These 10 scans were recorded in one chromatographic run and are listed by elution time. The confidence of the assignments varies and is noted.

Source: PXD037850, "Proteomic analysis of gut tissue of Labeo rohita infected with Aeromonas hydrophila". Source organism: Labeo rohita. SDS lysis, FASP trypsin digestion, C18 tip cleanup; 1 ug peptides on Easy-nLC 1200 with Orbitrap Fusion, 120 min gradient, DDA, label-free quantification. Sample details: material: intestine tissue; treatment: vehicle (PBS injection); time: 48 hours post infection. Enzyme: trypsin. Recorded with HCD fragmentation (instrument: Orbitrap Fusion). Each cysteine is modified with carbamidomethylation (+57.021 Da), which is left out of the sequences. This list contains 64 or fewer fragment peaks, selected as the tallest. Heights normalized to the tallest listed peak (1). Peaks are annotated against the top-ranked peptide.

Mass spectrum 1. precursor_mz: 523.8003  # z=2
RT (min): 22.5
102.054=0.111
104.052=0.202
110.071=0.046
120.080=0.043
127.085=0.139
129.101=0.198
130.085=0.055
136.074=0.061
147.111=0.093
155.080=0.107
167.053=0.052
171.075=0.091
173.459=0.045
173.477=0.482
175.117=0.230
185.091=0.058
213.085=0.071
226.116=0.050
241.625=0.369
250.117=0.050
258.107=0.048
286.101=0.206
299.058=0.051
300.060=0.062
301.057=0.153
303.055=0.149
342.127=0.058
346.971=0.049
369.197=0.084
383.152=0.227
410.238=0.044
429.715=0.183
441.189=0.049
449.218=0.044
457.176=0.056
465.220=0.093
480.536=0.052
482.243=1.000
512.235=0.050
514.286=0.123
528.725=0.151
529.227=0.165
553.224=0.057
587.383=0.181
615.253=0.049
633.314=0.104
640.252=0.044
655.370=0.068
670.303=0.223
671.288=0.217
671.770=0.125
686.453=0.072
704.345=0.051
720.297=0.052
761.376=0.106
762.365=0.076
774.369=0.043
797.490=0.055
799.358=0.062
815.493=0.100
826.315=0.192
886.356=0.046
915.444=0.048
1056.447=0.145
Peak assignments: no ion series assigned
Rank 1: unknown

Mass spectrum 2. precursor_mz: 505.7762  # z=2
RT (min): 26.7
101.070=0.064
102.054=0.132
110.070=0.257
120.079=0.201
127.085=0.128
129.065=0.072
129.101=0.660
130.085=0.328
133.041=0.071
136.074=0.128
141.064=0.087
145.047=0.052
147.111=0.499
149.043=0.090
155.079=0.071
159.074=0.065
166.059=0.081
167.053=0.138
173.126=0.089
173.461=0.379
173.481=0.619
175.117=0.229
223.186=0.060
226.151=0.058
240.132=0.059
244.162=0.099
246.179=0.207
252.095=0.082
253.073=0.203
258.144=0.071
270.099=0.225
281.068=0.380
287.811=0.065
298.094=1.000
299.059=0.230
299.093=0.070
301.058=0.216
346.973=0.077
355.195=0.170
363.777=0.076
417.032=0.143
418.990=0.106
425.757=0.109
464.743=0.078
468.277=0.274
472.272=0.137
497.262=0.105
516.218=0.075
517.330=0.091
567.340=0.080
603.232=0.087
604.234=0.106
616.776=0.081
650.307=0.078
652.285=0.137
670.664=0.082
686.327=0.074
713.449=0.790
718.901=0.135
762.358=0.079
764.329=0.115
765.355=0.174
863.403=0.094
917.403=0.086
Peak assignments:
H immonium: 110.070
y1-H2O: 129.101
y1-NH3: 130.085
a1: 133.041
y1: 147.111
internal-VSA-H2O: 240.132
y2: 246.179
internal-VSA: 258.144
a2: 270.099
b2: 298.094
internal-PVSA: 355.195
y8²⁺: 425.757
internal-PVSAL: 468.277
p-NH3²⁺: 497.262
y5: 517.330
b6: 652.285
y7: 713.449
Rank 1: CHPVSALVK
Confidence in the match: probable
PTMs: only the fixed ones; Chemical formula: C44H75N13O12S; Calculated monoisotopic mass: 1009.5379 Da

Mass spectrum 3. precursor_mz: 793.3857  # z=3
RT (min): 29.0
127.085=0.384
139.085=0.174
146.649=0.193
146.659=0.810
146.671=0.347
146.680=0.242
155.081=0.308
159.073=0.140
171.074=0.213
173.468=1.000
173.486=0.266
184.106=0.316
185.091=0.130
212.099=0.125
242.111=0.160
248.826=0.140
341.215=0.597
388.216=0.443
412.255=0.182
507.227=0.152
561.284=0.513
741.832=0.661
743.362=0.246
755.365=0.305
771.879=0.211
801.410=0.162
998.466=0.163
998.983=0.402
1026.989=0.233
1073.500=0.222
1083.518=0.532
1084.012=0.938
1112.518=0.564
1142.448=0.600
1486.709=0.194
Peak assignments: no ion series assigned
Rank 1: unknown

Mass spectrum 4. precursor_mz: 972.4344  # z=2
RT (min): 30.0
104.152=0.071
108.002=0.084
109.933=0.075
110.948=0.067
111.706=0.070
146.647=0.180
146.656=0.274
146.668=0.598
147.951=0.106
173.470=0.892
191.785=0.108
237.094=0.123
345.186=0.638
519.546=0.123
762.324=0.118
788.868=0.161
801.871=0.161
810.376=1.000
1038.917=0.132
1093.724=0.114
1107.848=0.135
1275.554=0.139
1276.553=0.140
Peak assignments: no ion series assigned
Rank 1: no reliable match

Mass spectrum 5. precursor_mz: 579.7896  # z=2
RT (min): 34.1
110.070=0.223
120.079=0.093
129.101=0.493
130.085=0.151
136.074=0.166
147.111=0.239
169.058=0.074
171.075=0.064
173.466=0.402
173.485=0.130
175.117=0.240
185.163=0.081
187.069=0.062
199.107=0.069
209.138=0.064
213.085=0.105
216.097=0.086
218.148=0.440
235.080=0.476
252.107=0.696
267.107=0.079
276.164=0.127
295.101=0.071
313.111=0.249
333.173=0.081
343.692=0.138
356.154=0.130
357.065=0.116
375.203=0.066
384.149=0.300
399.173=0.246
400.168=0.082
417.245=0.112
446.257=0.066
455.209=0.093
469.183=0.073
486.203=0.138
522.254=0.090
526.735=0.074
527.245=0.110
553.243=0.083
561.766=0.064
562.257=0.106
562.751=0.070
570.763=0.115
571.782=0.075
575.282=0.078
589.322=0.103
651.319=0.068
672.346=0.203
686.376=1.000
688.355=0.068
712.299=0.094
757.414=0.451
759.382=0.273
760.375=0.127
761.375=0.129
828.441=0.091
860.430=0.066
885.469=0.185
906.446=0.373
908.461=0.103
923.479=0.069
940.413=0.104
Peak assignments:
b2-H2O: 169.058
y1: 175.117
b2: 187.069
internal-SGA: 216.097
b4-H2O: 313.111
y6²⁺: 343.692
b5-H2O: 384.149
y3: 417.245
y5: 589.322
y6: 686.376
y7: 757.414
y9: 885.469
Rank 1: EGSGAAPTALER
Confidence in the match: probable
PTMs: none; Chemical formula: C47H79N15O19; Calculated monoisotopic mass: 1157.5677 Da
Likely also present: NHFSPELDAK (2+, m/z 579.28): y1 147.111, y2 218.148, b2 252.107, y3 333.173, b3 399.173, y4 446.257, b4 486.203, y6 672.346, b6 712.299, y7 759.382, y8 906.446, b8 940.413

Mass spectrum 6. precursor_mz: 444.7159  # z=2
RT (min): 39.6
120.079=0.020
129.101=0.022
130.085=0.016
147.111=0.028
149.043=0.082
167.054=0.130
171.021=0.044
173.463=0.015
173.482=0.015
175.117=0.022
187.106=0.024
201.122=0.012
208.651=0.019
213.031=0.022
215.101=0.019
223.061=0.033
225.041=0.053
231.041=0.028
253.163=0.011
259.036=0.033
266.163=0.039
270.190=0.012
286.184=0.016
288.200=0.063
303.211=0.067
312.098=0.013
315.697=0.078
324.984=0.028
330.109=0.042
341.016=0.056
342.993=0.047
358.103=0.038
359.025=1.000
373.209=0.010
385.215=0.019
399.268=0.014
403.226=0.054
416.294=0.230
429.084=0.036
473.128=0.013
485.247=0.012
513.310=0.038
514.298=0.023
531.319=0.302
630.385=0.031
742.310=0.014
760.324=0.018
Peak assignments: no ion series assigned
Rank 1: unknown

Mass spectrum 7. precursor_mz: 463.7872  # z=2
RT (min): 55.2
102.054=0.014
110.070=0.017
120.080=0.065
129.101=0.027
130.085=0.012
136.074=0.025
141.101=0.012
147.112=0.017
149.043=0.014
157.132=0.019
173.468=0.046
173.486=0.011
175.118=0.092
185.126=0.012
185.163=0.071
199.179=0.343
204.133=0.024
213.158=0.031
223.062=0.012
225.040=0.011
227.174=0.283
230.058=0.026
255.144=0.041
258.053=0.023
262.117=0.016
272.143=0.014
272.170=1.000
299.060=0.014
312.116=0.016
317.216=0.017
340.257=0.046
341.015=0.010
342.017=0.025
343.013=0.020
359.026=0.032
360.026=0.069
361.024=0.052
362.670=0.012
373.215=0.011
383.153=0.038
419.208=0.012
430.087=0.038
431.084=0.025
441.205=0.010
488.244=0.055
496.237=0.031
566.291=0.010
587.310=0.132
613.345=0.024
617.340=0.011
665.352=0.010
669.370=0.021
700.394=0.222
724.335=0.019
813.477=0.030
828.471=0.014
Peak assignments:
y1: 175.118
a2: 199.179
b2: 227.174
y2-NH3: 255.144
y2: 272.170
y6: 700.394
y7: 813.477
Rank 1: ILSDLIPR
Confidence in the match: uncertain

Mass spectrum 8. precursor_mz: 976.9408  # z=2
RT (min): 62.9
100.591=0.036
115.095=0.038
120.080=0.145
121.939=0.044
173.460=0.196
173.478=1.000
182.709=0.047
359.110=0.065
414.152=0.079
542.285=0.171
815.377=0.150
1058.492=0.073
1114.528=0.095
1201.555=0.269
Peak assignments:
F immonium: 120.080
y5: 542.285
y8: 815.377
y11: 1114.528
y12: 1201.555
Rank 1: ESFSDSVSGELSADPNSPK
Confidence in the match: uncertain

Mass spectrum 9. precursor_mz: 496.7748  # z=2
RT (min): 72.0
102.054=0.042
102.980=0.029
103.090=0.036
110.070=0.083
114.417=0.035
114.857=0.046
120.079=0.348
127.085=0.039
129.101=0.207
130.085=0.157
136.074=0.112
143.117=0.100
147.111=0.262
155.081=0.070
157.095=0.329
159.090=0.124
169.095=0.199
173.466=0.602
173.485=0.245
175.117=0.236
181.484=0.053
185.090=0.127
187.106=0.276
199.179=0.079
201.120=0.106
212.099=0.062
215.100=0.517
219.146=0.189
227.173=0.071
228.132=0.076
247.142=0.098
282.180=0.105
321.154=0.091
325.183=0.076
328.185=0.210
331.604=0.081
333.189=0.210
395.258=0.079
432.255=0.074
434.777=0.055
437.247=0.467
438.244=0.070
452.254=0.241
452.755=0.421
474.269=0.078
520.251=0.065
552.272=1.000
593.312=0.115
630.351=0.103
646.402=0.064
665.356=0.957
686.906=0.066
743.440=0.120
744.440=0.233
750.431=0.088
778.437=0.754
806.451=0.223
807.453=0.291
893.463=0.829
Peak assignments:
Y immonium: 136.074
y1: 175.117
a2: 187.106
internal-LL-CO: 199.179
b2: 215.100
internal-LL: 227.173
y2-NH3: 321.154
b3: 328.185
y3: 437.247
y4: 552.272
y5: 665.356
y6: 778.437
y7: 893.463
Rank 1: VDLLDVYR
Confidence in the match: probable
PTMs: none; Chemical formula: C45H73N11O14; Calculated monoisotopic mass: 991.5338 Da

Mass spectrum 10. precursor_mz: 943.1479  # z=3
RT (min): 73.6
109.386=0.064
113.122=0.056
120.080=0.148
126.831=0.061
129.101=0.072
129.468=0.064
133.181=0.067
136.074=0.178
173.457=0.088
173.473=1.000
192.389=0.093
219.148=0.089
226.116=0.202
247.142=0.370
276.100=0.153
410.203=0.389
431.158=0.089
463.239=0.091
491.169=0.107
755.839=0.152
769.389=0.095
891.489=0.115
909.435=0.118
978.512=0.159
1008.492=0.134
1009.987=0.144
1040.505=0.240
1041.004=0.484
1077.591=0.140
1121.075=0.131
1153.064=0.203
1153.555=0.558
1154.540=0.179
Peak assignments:
F immonium: 120.080
Y immonium: 136.074
a2: 219.148
b2: 247.142
b3: 410.203
y9: 891.489
y10: 978.512
y20²⁺: 1040.505
y20²⁺ 13C: 1041.004
y11: 1077.591
y22²⁺: 1153.064
Rank 1: VFYIPQPGDSEKM[Oxidation]ELVSGGTTSTVLR
Confidence in the match: probable
PTMs: oxidation on M13; Chemical formula: C124H199N31O42S; Calculated monoisotopic mass: 2826.4110 Da